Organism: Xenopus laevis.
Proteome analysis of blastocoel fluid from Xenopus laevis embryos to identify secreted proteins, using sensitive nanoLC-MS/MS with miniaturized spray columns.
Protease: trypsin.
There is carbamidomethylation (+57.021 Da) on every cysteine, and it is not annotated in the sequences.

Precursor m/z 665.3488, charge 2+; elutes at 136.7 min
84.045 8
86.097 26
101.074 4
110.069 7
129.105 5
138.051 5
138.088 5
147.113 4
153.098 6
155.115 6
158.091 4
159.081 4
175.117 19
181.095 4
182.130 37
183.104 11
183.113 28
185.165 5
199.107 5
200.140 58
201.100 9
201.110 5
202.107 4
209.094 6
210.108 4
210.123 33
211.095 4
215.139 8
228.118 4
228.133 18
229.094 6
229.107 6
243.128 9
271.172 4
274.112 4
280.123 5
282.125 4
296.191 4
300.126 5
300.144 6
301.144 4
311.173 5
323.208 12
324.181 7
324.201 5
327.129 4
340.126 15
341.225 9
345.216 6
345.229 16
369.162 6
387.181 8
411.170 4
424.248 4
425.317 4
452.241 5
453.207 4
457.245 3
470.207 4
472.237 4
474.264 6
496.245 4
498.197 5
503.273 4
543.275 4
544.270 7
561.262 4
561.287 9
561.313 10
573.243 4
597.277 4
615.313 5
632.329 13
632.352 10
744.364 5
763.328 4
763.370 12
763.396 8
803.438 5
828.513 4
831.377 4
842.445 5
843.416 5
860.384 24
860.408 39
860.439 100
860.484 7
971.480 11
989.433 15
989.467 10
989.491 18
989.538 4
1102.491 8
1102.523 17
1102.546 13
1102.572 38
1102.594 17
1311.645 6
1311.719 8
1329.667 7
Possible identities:
1) QVIEPMASEGLR [firm]
PTMs: none
Calculated monoisotopic mass: 1328.6758 Da
Error: +5.4 ppm
Intensity explained: 46%
Stretches of unproven order: Q1-V2, G10-L11
Peak identities: imm(E-H2O) = 84.05 | imm(L/I) = 86.10 | a1 = 101.07 | y1-NH3 = 158.09 | y1 = 175.12 | a2 = 200.14 | b2-H2O = 210.12 | int(IE-CO) = 215.14 | b2 = 228.13 | int(PM) = 229.09 | int(IE) = 243.13 | y2-NH3 = 271.17 | b3-H2O = 323.21 | b3-NH3 = 324.18 | b3 = 341.23 | y3 = 345.23 | int(SEGL) = 387.18 | b4-H2O = 452.24 | y4-NH3 = 457.25 | y4 = 474.26 | y5-H2O = 543.28 | y5-NH3 = 544.27 | y5 = 561.29 | y6-NH3 = 615.31 | y6 = 632.33 | y7 = 763.37 | y8-NH3 = 843.42 | y8 = 860.44 | y9-H2O = 971.48 | y9 = 989.47 | y10 = 1102.55 | p = 1329.67